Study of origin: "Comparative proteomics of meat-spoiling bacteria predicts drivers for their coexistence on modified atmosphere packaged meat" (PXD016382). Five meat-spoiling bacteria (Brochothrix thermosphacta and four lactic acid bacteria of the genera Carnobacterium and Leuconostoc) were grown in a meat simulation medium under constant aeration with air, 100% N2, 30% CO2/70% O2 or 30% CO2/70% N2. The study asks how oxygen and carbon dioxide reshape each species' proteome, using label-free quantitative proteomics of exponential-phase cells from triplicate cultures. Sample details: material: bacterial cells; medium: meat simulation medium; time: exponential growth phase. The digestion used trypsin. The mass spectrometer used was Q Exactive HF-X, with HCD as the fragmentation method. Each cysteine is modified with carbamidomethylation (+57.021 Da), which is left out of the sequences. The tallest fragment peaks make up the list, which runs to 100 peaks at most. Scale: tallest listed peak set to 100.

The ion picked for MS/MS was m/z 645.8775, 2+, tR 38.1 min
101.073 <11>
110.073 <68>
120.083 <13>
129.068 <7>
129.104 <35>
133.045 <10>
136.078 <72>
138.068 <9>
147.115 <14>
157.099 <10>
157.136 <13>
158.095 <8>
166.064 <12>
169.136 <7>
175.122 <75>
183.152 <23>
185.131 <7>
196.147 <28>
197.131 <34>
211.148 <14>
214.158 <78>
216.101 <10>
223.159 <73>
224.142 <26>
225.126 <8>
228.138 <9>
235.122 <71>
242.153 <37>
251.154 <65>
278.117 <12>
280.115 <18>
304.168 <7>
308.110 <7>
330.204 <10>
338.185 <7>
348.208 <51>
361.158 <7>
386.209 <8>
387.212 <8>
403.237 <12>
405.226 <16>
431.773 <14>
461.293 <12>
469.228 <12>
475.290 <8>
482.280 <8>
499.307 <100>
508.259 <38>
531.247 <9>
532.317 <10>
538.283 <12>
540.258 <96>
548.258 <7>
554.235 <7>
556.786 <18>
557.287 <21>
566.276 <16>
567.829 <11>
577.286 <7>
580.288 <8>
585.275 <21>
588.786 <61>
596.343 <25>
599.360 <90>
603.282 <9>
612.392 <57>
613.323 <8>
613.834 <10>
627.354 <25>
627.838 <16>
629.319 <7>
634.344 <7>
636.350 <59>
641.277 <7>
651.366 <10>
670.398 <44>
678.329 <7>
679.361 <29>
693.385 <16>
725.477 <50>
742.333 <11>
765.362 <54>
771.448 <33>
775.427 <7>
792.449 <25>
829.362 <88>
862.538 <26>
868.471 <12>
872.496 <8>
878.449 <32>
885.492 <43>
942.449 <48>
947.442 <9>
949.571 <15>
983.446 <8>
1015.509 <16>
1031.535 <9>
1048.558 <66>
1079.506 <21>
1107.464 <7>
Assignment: VGANSHLLPINR (0.99)
Modified residues: none
Chemical formula: C56H95N19O16
Error: +15.5 ppm
Share of listed intensity explained: 25%
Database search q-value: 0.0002
Precursor neutral mass: 1289.740 Da
Order taken from the database: P9-N11
Ion assignments: {"y1": 175.122, "y4": 499.307, "y5": 612.392, "y6": 725.477, "y7": 862.538, "y7²⁺": 431.773, "y8": 949.571, "y8²⁺": 475.290, "y9²⁺": 532.317, "y10²⁺": 567.829, "y11²⁺": 596.343, "b2": 157.099, "b3": 228.138, "b6": 566.276, "b7": 679.361, "b8": 792.449, "y1-NH3": 158.095, "y4-NH3": 482.280, "b8-NH3": 775.427, "a2": 129.104, "a6": 538.283, "a7": 651.366, "SHL internal": 338.185, "immonium H": 110.073}
Apparently also in the isolation window: IPHISTGDM[+15.9949]FR [z=2] - b2 211.148, b3 348.208, b4 461.293, y3 469.228, y5 641.277, y6 742.333, y7 829.362, y8 942.449, y9 1079.506